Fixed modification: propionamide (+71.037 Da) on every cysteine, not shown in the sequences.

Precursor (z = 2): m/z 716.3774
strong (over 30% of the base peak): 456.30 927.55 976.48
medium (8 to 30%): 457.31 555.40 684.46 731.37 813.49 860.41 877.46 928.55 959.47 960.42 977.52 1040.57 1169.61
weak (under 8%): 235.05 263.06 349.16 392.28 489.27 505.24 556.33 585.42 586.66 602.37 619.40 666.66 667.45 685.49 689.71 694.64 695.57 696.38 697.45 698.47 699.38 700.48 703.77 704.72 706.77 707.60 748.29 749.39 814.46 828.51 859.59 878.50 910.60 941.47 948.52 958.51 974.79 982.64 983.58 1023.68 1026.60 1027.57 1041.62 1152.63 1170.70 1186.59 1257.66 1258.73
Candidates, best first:
1. VYELNEEVPLAR 0.99
Mods: none | Elemental formula: C64H102N16O21 | Calculated mass: 1430.7405 Da | Bond coverage: 9 of 11 | Measured neutral mass: 1430.740 Da
Peak identities: b2 (263.06); b3 (392.28); y4 (456.30); y4 M+1 (457.31); b4 (505.24); y5 (555.40); y5 M+1 (556.33); y10++ (585.42); b5-NH3 (602.37); b5 (619.40); y6-NH3 (667.45); y6 (684.46); y6 M+1 (685.49); b6-NH3 (731.37); b6 (748.29); b6 M+1 (749.39); y7 (813.49); y7 M+1 (814.46); b7-NH3 (860.41); b7 (877.46); b7 M+1 (878.50); y8 (927.55); y8 M+1 (928.55); a8 (948.52); b8-H2O (958.51); b8-NH3 (959.47); b8-NH3 M+1 (960.42); b8 (976.48); b8 M+1 (977.52); y9 (1040.57); y9 M+1 (1041.62); y10-NH3 (1152.63); y10 (1169.61); y10 M+1 (1170.70); b10 (1186.59); b11 (1257.66); b11 M+1 (1258.73)

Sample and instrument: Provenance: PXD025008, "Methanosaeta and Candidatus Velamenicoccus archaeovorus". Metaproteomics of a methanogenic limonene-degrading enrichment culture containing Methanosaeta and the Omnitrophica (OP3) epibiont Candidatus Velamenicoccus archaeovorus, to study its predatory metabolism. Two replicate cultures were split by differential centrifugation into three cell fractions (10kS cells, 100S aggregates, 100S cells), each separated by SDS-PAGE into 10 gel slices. Experimental condition: run type: fraction series; organism: Methanosaeta and Candidatus Velamenicoccus archaeovorus (enrichment culture); material: cells; medium: methanogenic medium with limonene as carbon source; extract: 10 000 S pellet (10kS cells); fraction: gel slice 02. Digestion enzyme: trypsin. Setup: LTQ Orbitrap Velos, CID. Low-resolution MS/MS; allow 0.5 m/z on fragment masses.